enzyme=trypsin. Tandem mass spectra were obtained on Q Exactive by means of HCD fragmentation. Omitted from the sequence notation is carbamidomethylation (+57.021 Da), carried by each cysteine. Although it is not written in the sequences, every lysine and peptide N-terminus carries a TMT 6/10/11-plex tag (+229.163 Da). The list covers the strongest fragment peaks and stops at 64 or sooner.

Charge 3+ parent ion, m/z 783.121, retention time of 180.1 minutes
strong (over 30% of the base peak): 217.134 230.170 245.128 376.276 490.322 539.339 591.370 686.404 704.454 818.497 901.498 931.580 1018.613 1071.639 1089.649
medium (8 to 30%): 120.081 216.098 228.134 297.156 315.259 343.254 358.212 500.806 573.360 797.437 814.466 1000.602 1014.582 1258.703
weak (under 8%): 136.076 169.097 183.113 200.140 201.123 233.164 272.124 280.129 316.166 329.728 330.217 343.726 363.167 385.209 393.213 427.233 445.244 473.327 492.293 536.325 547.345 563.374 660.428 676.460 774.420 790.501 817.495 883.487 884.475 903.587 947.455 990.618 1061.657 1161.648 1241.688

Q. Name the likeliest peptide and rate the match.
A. IFTLNLSAPFISQFYK
Estimated confidence: very strong, 99%

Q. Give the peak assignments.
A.
| m/z | ion |
|---|---|
| 376.276 | y1 |
| 539.339 | y2 |
| 686.404 | y3 |
| 814.466 | y4 |
| 901.498 | y5 |
| 1014.582 | y6 |
| 1161.648 | y7 |
| 1258.703 | y8 |
| 343.254 | b1 |
| 490.322 | b2 |
| 591.370 | b3 |
| 704.454 | b4 |
| 818.497 | b5 |
| 931.580 | b6 |
| 1018.613 | b7 |
| 1089.649 | b8 |
| 797.437 | y4-NH3 |
| 883.487 | y5-H2O |
| 884.475 | y5-NH3 |
| 1241.688 | y8-NH3 |
| 573.360 | b3-H2O |
| 1000.602 | b7-H2O |
| 1071.639 | b8-H2O |
| 315.259 | a1 |
| 563.374 | a3 |
| 676.460 | a4 |
| 790.501 | a5 |
| 903.587 | a6 |
| 990.618 | a7 |
| 1061.657 | a8 |
| 169.097 | int AP |
| 183.113 | int LS-H2O |
| 200.140 | int LN-CO |
| 201.123 | int LS |
| 216.098 | int SQ |
| 217.134 | int PF-CO |
| 228.134 | int LN |
| 245.128 | int PF |
| 316.166 | int APF |
| 358.212 | int PFI |
| 363.167 | int SQF |
| 445.244 | int PFIS |
| 120.081 | imm(F) |
| 136.076 | imm(Y) |
| 230.170 | intact tag |

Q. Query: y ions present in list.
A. y1, y2, y3, y4, y5, y6, y7 and y8.

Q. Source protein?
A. Adenosine kinase (ADK, P55263), residues 209 to 224.